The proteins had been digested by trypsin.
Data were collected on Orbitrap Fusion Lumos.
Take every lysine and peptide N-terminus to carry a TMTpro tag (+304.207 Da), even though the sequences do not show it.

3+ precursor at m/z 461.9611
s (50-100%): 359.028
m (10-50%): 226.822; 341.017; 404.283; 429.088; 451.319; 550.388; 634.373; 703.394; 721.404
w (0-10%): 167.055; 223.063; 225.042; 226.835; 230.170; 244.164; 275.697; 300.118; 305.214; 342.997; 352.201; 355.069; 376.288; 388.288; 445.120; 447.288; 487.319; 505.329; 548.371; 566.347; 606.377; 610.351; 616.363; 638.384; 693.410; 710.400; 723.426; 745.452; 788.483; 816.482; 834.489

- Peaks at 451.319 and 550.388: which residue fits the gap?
  A difference of 99.069 is observed; it matches valine (V), residue mass 99.068.

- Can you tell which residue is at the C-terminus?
  It is lysine (K).

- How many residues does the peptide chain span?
  7 residues in total.

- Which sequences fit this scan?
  {"VTESIVK": 0.99}

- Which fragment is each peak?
  y(2)^2+ 275.70, tag ion 305.21, a(1) 376.29, b(1) 404.28, y(1) 451.32, b(2)-18 487.32, b(2) 505.33, y(2) 550.39, a(3) 606.38, b(3)-18 616.36, b(3) 634.37, a(4) 693.41, b(4)-18 703.39, b(4) 721.40, b(5)-18 816.48, b(5) 834.49

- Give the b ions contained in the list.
  b1, b2, b3, b4 and b5.